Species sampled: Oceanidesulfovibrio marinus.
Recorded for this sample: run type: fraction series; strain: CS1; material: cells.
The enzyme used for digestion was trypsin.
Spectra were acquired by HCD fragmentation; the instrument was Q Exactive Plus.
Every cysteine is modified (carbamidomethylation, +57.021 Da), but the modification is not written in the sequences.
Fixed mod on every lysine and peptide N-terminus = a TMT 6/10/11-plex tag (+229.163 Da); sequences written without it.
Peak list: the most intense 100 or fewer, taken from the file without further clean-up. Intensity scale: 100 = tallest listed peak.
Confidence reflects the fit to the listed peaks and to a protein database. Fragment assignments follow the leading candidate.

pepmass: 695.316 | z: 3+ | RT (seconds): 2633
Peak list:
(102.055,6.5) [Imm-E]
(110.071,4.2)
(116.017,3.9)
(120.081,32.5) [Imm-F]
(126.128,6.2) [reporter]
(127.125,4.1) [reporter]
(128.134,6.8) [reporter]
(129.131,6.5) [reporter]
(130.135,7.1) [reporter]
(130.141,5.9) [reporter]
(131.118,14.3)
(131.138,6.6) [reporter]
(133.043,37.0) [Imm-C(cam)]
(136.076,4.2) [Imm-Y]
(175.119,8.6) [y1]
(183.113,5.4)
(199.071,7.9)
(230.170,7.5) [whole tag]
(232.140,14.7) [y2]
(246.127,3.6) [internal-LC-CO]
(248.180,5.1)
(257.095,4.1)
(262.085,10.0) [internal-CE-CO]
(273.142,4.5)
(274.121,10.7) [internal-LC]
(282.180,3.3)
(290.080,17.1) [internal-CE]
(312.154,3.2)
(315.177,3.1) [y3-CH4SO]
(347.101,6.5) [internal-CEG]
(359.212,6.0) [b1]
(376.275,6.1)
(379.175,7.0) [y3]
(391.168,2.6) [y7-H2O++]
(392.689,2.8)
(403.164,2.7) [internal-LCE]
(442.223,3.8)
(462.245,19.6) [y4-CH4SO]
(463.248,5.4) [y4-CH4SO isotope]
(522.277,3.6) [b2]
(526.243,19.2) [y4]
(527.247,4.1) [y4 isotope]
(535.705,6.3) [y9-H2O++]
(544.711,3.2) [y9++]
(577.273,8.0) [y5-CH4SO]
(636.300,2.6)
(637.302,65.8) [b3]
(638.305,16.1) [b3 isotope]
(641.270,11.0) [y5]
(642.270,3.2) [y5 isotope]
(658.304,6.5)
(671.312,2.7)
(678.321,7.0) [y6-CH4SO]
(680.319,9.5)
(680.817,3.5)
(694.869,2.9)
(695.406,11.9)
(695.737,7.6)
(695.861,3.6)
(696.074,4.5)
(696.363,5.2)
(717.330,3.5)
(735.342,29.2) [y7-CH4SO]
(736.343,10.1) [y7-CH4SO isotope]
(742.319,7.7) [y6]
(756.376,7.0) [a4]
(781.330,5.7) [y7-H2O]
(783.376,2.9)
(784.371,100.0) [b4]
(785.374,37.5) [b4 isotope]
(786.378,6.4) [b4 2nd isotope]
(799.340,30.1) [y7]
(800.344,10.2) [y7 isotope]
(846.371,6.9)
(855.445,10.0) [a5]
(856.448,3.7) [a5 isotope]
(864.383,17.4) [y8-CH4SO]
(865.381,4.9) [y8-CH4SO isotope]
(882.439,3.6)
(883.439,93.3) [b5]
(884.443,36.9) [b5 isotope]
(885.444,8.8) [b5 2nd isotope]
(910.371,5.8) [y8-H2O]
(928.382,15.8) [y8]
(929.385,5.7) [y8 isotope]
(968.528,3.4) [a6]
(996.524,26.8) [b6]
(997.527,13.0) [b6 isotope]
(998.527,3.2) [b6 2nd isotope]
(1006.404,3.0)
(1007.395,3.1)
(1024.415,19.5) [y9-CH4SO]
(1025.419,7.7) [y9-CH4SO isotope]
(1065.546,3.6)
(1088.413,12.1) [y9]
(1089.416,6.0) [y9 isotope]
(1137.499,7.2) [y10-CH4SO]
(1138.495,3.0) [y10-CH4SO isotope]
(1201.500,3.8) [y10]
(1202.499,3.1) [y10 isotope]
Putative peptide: EYDFVLCEGTDFM(ox)GR
Certainty: 0.99
Other possibilities: none
Mods: oxidation on M13
Formula: C88[13C]4H135N20[15N]O30S2
Theoretical neutral mass: 2082.9230 Da
Share of listed intensity explained: 86%
Bonds covered: 14 of 14
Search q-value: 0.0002
Stretches of unproven order: none